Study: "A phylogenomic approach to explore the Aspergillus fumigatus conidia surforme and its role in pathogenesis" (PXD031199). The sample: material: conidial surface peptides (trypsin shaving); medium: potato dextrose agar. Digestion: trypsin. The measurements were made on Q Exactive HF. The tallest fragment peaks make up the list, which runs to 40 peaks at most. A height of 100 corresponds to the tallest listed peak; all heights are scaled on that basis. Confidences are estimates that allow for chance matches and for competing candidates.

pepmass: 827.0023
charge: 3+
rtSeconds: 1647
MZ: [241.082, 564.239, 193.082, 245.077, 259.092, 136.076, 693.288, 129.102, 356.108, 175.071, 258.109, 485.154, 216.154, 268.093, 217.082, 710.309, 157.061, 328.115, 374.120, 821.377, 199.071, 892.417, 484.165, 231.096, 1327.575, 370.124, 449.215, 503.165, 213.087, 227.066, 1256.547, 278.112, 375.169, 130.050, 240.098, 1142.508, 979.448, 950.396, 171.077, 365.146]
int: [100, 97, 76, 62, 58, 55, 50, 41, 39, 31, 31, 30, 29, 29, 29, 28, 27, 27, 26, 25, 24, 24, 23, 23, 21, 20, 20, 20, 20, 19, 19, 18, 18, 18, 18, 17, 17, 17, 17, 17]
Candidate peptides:
1. RYEDEKASYNAAQEEDEEESS - 0.99
PTMs: none | Error: -3.7 ppm | Intensity explained: 43% | Backbone bonds with an ion: 11 of 20 | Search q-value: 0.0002 | Order not shown by the fragments: R1-E3, A12-D16
Explained peaks:
mz,ion
193.082,y2 +SS
449.215,b3 +RYE
564.239,b4 +D
693.288,b5 +E
821.377,b6 +K
892.417,b7 +A
979.448,b8 +S
1142.508,b9 +Y
1256.547,b10 +N
1327.575,b11 +A
950.396,b16^2+
175.071,y2-H2O
356.108,int(EDE-H2O)
365.146,int(SYN)
374.120,int(EDE)
136.076,immonium Y